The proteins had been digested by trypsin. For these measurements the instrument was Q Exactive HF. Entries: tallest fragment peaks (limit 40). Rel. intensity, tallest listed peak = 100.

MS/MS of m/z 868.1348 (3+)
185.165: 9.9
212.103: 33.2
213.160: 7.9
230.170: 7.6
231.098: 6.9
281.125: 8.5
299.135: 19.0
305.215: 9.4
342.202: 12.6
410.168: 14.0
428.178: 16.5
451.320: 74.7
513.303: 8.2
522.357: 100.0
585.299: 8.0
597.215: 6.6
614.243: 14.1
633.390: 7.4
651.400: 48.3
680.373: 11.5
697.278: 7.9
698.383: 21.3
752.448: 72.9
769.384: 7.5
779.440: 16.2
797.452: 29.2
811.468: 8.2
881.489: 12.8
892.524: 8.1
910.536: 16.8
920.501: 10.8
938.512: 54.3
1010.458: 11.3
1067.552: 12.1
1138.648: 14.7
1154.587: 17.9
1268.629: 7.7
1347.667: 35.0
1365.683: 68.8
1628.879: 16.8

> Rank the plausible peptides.
LVGQGATAVLLDVPNSEGETEAK(+304.21)
Estimated probability: 99%
Other possibilities: none

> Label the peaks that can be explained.
522.357 y2
451.320 y1
752.448 y4
1365.683 y10
938.512 y6
651.400 y3
1347.667 y10-H2O
212.103 internal PN
797.452 b9
698.383 b8
299.135 internal PNS
1154.587 y8
910.536 b10
428.178 internal PNSE
779.440 b9-H2O
1138.648 b12
614.243 internal PNSEGE
881.489 y5
342.202 internal LLD
1067.552 y7
680.373 b8-H2O
920.501 y6-H2O
185.165 a2
305.215 tag ion
281.125 internal PNS-H2O
892.524 b10-H2O
213.160 b2
1268.629 y9
633.390 y3-H2O
231.098 internal ET

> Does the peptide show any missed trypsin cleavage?
No missed sites.